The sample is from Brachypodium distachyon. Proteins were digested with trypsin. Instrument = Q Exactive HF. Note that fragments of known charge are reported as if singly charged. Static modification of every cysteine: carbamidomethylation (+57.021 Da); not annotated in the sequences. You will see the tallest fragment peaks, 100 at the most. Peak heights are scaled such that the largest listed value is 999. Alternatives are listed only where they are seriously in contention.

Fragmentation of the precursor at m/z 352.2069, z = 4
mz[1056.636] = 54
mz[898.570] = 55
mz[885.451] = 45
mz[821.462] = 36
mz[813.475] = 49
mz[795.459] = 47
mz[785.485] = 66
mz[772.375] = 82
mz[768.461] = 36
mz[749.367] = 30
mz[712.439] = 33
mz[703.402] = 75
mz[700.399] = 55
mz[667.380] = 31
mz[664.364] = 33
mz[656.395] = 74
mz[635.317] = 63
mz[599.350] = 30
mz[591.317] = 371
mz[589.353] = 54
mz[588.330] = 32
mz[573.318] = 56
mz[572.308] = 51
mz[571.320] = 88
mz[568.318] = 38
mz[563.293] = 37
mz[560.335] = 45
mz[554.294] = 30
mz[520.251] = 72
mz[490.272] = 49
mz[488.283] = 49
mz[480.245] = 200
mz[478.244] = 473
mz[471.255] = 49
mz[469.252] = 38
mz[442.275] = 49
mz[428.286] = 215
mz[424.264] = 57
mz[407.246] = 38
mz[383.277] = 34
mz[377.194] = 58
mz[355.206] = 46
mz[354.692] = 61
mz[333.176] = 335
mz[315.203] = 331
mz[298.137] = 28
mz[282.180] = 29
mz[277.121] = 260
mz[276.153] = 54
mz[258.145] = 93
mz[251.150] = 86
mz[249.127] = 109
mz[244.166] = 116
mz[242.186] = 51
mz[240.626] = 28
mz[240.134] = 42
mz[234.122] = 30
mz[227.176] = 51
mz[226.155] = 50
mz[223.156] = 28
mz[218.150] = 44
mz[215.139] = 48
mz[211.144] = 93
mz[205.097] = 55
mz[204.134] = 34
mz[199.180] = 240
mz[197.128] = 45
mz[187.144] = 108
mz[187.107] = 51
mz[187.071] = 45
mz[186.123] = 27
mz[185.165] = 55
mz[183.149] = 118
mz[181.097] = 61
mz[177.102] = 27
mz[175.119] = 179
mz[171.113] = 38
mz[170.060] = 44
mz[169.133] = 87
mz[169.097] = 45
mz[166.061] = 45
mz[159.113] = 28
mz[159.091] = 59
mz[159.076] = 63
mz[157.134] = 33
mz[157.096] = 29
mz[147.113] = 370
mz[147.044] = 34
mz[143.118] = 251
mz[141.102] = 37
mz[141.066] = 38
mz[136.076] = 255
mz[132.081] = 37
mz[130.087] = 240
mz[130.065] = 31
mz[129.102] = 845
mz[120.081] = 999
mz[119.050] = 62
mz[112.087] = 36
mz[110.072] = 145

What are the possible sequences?
LKNDKTLLFGEK (99%)

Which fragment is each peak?
* 120.081 = imm(F)
* 129.102 = y1-H2O
* 130.087 = y1-NH3
* 147.113 = y1
* 240.626 = y4²⁺
* 242.186 = b2
* 258.145 = y2-H2O
* 276.153 = y2
* 333.176 = y3
* 407.246 = b7²⁺
* 471.255 = b4
* 480.245 = y4
* 599.350 = b5
* 700.399 = b6
* 703.402 = p²⁺
* 785.485 = a7
* 813.475 = b7

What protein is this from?
Glyceraldehyde-3-phosphate dehydrogenase (LOC100845915, I1I0M3), residues 63 to 74.